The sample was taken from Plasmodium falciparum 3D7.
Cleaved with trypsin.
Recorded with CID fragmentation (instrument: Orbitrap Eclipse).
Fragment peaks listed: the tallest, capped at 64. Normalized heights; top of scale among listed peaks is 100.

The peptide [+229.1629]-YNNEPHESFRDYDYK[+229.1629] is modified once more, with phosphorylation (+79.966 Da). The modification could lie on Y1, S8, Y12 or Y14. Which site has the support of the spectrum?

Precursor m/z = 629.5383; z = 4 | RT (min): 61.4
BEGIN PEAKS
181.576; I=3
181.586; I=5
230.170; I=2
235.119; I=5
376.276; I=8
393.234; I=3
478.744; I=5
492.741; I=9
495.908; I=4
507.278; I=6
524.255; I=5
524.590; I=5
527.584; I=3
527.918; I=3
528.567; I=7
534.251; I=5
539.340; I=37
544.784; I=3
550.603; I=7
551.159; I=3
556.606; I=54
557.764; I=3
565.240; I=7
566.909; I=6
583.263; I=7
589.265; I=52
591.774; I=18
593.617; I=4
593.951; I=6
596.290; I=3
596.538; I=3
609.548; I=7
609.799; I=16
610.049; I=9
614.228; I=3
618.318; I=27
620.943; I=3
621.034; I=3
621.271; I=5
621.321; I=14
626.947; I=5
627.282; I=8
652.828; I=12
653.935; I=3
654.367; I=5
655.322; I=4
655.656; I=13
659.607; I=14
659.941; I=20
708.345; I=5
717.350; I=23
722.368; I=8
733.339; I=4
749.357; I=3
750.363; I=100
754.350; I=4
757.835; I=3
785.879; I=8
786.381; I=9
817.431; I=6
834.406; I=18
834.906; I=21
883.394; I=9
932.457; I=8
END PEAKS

S8 is the modified position, so the peptide reads [+229.1629]-YNNEPHES[+79.9663]FRDYDYK[+229.1629]. Ion(s) b10³⁺ at 528.567, y7²⁺ at 618.318 and y5 at 932.457: match for S8, no match for Y12. The ions y2 at 539.340, y7²⁺ at 618.318 and b13³⁺ at 659.607 fit S8 and not Y14. It is S8, and not Y1, that fits y11³⁺ at 589.265, b3 at 621.321 and b4 at 750.363.

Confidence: 0.99
Explained peaks: intact tag = 230.170, internal PH = 235.119, y1 = 376.276, b1 = 393.234, b6²⁺ = 492.741, b2 = 507.278, b10³⁺ = 528.567, y2 = 539.340, y6²⁺ = 544.784, b11³⁺ = 566.909, y11³⁺ = 589.265, b8-H3PO4²⁺ = 591.774, y7-NH3²⁺ = 609.799, y7²⁺ = 618.318, b3 = 621.321, y8-H3PO4²⁺ = 652.828, y3 = 654.367, b13³⁺ = 659.607, b13³⁺ 13C = 659.941, y9-H3PO4²⁺ = 717.350, a4 = 722.368, b4-NH3 = 733.339, b4 = 750.363, y10-H3PO4²⁺ = 785.879, y10-H3PO4²⁺ 13C = 786.381, y4 = 817.431, y11-H3PO4²⁺ = 834.406, y11-H3PO4²⁺ 13C = 834.906, y11²⁺ = 883.394, y5 = 932.457